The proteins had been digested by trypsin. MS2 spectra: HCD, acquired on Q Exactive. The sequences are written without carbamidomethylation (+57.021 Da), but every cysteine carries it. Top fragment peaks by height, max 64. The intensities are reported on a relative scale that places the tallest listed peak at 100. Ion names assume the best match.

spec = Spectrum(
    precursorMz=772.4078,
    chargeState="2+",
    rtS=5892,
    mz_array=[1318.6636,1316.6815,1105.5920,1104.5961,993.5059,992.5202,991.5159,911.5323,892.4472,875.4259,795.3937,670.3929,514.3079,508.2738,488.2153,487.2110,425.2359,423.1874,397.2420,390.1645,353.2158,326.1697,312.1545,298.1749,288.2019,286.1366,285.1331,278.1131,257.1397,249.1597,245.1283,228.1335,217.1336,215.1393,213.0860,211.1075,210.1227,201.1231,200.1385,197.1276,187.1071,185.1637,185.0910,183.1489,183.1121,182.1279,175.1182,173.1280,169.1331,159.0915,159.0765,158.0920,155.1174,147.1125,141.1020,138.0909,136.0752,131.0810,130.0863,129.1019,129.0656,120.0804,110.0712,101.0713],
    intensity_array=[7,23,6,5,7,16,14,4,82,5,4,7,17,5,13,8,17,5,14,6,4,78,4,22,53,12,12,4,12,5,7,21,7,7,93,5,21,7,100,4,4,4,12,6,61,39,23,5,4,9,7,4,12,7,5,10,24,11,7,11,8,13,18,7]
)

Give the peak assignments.
101.0713: a1; 136.0752: immonium Y; 158.0920: y1-NH3; 175.1182: y1; 200.1385: a2; 210.1227: b2-H2O; 211.1075: b2-NH3; 228.1335: b2; 288.2019: y2; 298.1749: internal-VPT; 312.1545: internal-VPD; 326.1697: internal-PDI; 423.1874: b4-NH3; 425.2359: internal-VPDI; 795.3937: y6; 875.4259: y7-NH3; 892.4472: y7; 991.5159: y8; 992.5202: y8 isotope; 1104.5961: y9; 1105.5920: y9 isotope; 1316.6815: y11

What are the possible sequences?
QVPDIVPTQYDIR
Estimated probability: 99%

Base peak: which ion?
m/z 200.1385 corresponds to a2, i.e. the first 2 residues (QV), charge 1+, minus CO.

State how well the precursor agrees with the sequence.
Against the calculated m/z of 772.4094, the error is -2.0 ppm.

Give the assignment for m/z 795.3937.
The signal at m/z 795.3937 corresponds to y6, namely the last 6 residues (TQYDIR), charge 1+.

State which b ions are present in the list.
b2.